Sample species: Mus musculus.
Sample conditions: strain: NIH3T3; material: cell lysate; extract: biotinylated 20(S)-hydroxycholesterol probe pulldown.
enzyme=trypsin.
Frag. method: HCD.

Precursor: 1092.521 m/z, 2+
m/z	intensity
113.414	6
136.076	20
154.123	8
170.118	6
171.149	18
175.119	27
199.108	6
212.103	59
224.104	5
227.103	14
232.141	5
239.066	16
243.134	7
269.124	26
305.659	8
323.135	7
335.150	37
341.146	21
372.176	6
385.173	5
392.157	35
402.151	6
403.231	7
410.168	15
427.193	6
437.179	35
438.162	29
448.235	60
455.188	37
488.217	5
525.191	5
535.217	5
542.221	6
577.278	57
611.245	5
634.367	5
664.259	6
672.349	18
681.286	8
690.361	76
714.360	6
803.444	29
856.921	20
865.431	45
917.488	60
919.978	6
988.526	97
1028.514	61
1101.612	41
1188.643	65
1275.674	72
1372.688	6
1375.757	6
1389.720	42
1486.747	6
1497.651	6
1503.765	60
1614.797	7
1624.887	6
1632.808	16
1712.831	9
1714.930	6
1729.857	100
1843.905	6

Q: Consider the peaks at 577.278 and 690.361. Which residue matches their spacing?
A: That is a gap of 113.083, so it matches leucine or isoleucine (L/I) (residue mass 113.084).

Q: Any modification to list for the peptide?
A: Yes; carbamidomethylation on C19.

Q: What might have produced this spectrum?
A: EGGPNPENNSSLANILELC[Carbamidomethyl]R (near certain, 99%)

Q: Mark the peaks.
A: y15 (1729.857), y8 (988.526), y5 (690.361), y11 (1275.674), y10 (1188.643), y3 (448.235), y13 (1503.765), y7 (917.488), internal-PN (212.103), y4 (577.278), y15++ (865.431), y12 (1389.720), y9 (1101.612), y2 (335.150), b5 (455.188), b5-H2O (437.179), b5-NH3 (438.162), y6 (803.444), y1 (175.119), internal-GPN (269.124), b4 (341.146), y15-NH3++ (856.921), y5-H2O (672.349), y14 (1632.808), internal-PE (227.103), y15-NH3 (1712.831), b7 (681.286), b4-H2O (323.135), internal-LE (243.134), y14-H2O (1614.797), y12-NH3 (1372.688), y16 (1843.905), y13-NH3 (1486.747), internal-PENNS (542.221), b7-NH3 (664.259), internal-PE-CO (199.108), a5 (427.193), b6-NH3 (535.217)